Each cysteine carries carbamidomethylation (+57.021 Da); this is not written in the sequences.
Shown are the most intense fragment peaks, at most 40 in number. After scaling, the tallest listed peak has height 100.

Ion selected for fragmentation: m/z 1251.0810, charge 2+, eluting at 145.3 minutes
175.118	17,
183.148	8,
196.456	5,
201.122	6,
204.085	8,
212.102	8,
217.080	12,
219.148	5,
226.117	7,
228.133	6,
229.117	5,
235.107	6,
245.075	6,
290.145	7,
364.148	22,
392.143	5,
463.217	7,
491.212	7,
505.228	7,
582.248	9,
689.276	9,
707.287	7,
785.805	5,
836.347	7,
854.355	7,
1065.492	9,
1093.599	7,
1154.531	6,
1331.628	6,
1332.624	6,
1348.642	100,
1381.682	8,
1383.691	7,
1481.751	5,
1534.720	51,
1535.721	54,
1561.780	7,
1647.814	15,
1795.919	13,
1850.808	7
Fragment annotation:
- 175.118: y1
- 201.122: int VE-CO
- 217.080: b2
- 228.133: int VQ
- 229.117: int VE
- 245.075: int ED
- 290.145: y2
- 364.148: b3
- 392.143: int EDF
- 463.217: b4
- 491.212: int FVED
- 505.228: int EFVE
- 582.248: y4
- 689.276: b6-H2O
- 707.287: b6
- 836.347: b7-H2O
- 854.355: b7
- 1065.492: y9
- 1331.628: y12-NH3
- 1332.624: y12-NH3 isotope
- 1348.642: y12
- 1534.720: y13
- 1535.721: y13 isotope
- 1647.814: y14
Match: SEFVEDFIWPSVQANAVYEDR (99%)
PTMs: none; Theoretical neutral mass: 2500.1547 Da; Matched intensity: 77%; Bond coverage: 11 of 20; Protein match: Argininosuccinate synthase (ASS1, A0A671YR20); Protein's organism: Sparus aurata; Observed mass: 2500.147 Da

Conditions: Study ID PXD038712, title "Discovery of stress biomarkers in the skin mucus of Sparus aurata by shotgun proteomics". The sample material stems from Sparus aurata. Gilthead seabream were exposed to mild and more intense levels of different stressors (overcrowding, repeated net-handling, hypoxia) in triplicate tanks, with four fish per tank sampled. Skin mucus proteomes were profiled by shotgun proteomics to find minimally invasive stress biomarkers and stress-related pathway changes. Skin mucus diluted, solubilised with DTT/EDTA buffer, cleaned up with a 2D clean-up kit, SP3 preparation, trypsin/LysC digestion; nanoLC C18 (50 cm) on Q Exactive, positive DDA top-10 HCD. Sample details: material: skin mucus; treatment: repeated net-handling. The proteins underwent trypsin digestion. The data come from Q Exactive.